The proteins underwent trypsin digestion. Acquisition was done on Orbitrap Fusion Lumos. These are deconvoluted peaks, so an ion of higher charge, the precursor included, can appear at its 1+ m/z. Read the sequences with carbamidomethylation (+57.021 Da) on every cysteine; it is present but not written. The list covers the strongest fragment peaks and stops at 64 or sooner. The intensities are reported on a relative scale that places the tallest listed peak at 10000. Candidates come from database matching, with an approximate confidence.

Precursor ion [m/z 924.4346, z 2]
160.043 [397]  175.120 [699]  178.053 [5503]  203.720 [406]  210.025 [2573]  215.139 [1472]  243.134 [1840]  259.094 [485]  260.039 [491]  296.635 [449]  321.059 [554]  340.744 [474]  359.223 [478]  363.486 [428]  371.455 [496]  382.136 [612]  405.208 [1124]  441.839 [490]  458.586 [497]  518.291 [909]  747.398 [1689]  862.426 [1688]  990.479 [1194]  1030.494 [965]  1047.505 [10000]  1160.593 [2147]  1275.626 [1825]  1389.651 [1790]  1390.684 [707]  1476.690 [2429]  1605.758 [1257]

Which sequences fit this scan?
LEESNS[Formyl]IGQDQTLTER
ID confidence: 0.90

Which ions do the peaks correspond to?
y9 1047.505, y13 1476.690, y10 1160.593, b2 243.134, y11 1275.626, y12 1389.651, y6 747.398, y7 862.426, a2 215.139, y14 1605.758, y8 990.479, y3 405.208, y9-NH3 1030.494, y4 518.291, y1 175.120, int(EE) 259.094